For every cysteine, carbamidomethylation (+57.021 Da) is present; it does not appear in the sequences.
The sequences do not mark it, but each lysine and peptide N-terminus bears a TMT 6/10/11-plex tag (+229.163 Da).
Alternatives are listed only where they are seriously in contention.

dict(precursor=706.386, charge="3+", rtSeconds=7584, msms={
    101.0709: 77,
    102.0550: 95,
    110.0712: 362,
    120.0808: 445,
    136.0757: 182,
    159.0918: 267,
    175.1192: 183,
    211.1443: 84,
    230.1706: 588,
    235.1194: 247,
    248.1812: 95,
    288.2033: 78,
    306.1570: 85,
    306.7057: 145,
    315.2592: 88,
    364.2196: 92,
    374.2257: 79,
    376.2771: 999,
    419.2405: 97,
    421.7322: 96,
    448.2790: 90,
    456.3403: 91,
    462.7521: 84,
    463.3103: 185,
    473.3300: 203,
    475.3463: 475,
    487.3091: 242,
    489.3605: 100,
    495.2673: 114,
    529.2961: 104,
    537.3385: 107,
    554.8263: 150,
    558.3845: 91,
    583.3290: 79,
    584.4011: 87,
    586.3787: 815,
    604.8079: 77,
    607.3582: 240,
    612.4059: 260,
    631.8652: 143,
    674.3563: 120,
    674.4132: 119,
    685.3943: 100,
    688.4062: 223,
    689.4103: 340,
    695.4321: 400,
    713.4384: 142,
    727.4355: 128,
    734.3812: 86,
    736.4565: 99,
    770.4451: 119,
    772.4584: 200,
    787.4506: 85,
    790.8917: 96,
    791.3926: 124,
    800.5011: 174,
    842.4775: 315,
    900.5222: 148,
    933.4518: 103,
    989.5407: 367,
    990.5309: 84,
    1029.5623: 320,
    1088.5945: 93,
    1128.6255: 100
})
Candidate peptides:
  GSIVWQEVFDDHVK | 0.99
PTMs: only the fixed ones | Calculated monoisotopic mass: 2116.1359 Da | Backbone bonds with an ion: 12 of 13 | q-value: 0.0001 | Source protein: Beta-hexosaminidase subunit beta (HEXB, P49614) | Species: Felis catus | Measured neutral mass: 2116.136 Da | Residues whose order the peaks leave open: G1-S2
Identified fragments: immonium Q at 101.0709 | immonium E at 102.0550 | immonium H at 110.0712 | immonium F at 120.0808 | immonium W at 159.0918 | whole tag at 230.1706 | y_3^2+ at 306.7057 | y_4^2+ at 364.2196 | b_2 at 374.2257 | y_1 at 376.2771 | y_5^2+ at 421.7322 | y_2 at 475.3463 | b_3 at 487.3091 | y_6^2+ at 495.2673 | a_4 at 558.3845 | b_4 at 586.3787 | y_3 at 612.4059 | y_4 at 727.4355 | b_5 at 772.4584 | b_6 at 900.5222 | b_7 at 1029.5623 | y_7 at 1088.5945 | b_8 at 1128.6255

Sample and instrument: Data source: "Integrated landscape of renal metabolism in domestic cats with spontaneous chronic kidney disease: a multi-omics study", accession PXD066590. The biological source of the sample is Felis catus. Experimental condition: material: kidney medulla. The enzyme used for digestion was trypsin. Analysis was carried out on Orbitrap Fusion Lumos.